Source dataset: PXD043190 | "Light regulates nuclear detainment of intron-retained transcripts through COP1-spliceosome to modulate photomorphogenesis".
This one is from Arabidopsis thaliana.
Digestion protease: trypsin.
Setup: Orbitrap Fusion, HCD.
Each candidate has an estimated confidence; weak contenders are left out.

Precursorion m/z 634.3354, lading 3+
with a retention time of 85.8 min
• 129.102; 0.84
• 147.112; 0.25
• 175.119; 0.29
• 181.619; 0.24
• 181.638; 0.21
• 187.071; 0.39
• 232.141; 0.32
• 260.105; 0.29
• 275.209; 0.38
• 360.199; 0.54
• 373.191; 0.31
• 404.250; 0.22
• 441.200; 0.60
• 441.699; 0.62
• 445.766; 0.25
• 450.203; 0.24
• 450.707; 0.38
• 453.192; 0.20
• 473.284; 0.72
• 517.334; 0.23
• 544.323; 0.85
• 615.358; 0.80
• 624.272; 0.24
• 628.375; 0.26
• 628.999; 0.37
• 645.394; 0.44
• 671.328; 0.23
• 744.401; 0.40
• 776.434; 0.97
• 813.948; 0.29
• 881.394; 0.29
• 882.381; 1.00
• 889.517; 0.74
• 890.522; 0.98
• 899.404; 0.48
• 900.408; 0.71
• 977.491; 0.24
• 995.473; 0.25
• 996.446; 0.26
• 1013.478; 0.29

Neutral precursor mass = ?
By the relation M = (m/z − 1.00728) × 3, M is 1899.984 Da.

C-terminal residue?
Lysine, K.

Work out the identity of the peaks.
147.11: y1 +K, 275.21: y2 +K, 404.25: y3 +E, 517.33: y4 +L, 645.39: y5 +Q, 776.43: y6 +M, 889.52: y7 +L, 899.40: b8, 450.20: b8++, 129.10: y1-H2O, 453.19: b4-NH3, 881.39: b8-H2O, 882.38: b8-NH3, 441.20: b8-H2O++, 260.11: internal MQ, 373.19: internal LMQ, 441.70: b8-H2O++ isotope

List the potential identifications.
1) QFHGLSNDILMQLEKK (0.99)